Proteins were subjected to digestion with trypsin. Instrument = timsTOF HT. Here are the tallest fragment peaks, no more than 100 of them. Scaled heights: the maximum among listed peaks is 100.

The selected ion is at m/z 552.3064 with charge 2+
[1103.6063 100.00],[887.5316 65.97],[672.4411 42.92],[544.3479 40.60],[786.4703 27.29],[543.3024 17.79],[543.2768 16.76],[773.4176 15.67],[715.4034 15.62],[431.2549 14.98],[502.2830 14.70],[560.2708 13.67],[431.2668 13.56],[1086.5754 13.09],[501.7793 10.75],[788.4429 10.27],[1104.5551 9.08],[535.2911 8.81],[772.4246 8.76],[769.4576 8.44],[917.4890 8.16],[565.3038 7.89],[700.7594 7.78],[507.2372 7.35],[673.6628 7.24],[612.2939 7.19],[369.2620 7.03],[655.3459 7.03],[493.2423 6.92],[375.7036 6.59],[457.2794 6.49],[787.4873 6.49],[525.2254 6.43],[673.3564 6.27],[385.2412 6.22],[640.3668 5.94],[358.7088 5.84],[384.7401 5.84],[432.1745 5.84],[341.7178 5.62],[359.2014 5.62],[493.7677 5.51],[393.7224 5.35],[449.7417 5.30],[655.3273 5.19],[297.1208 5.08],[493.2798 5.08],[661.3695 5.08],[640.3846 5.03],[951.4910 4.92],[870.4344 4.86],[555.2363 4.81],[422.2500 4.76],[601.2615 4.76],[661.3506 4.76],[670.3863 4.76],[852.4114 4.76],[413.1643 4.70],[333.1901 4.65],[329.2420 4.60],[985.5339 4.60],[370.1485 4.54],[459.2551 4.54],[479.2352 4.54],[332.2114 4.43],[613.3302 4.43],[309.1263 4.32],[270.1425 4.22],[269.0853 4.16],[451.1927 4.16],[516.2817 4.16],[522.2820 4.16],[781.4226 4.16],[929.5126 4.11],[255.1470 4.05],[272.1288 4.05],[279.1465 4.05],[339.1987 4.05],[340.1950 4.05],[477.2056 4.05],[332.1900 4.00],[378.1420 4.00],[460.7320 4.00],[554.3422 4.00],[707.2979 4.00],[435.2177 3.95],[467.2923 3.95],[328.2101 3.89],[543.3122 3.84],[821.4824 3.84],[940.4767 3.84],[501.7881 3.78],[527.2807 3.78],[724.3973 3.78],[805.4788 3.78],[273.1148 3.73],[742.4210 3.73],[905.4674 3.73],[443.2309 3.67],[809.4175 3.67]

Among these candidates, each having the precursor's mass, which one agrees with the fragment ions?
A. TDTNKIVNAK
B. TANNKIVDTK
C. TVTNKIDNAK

TDTNKIVNAK, listed as A.

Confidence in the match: 99%
Fragment annotation: b5-NH3++ 272.1288, y6-NH3++ 328.2101, y3+ 332.1900, y4+ 431.2668, b4+ 432.1745, b8-NH3++ 435.2177, internal TNKI 457.2794, y9++ 501.7793, prec-H2O++ 543.3024, y5+ 544.3479, b5+ 560.2708, b6-H2O+ 655.3459, y6+ 672.4411, b6+ 673.3564, y7-NH3+ 769.4576, b7+ 772.4246, y7+ 786.4703, y8+ 887.5316, b9-NH3+ 940.4767, y9-NH3+ 985.5339, prec+ 1103.6063